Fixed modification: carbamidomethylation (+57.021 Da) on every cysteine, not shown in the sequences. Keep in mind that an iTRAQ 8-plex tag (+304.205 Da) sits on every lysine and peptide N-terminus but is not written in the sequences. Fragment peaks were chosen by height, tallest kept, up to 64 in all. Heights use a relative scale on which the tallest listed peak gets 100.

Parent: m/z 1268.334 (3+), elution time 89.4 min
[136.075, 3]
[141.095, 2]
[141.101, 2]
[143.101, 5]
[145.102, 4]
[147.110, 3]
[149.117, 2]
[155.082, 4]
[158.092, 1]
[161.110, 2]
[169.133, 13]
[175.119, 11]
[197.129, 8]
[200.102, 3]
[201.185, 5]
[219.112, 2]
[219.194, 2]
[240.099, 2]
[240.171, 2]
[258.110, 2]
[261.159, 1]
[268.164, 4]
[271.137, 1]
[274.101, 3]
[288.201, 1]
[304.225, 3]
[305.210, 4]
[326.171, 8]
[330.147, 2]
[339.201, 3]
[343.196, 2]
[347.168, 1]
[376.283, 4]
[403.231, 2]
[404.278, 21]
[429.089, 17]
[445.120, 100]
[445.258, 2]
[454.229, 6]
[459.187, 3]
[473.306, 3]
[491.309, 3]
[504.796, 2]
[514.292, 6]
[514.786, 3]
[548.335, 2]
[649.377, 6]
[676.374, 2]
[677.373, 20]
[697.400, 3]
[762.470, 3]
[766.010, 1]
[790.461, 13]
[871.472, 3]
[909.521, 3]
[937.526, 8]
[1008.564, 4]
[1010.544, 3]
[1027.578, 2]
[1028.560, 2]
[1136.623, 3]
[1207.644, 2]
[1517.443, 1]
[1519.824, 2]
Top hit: VSGELFAQAPVEQYPGIAVETVADSSRYFVIR, 90%
PTMs: only the fixed ones; Chemical formula: C166[13C]7H268N43[15N]O52; Monoisotopic mass: 3801.9884 Da; Cleavages seen: 13 of 31; Neutral mass: 3801.980 Da; Order not shown by the fragments: P10-D24, S25-R27, Y28-V30
Ions assigned:
* 136.08 = imm. Y
* 158.09 = y1-NH3
* 175.12 = y1
* 268.16 = int APV
* 271.14 = int AQA
* 274.10 = int SGE
* 288.20 = y2
* 305.21 = intact tag
* 326.17 = int PVE
* 339.20 = int PGIA
* 347.17 = int FAQ
* 376.28 = a1
* 404.28 = b1
* 454.23 = int PVEQ
* 473.31 = b2-H2O
* 491.31 = b2
* 514.29 = y8++
* 514.79 = y8++ isotope
* 548.34 = b3
* 649.38 = a4
* 677.37 = b4
* 697.40 = y5
* 762.47 = a5
* 790.46 = b5
* 909.52 = a6
* 937.53 = b6
* 1008.56 = b7
* 1010.54 = y8-NH3
* 1027.58 = y8
* 1136.62 = b8
* 1207.64 = b9

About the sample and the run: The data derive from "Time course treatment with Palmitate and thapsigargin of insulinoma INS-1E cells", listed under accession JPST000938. Sample: Rattus rattus. Sample details: material: INS-1E insulinoma cells; strain: INS-1E. Peptides were generated by digestion with trypsin. Mass spectrometer LTQ Orbitrap Velos, fragmentation HCD.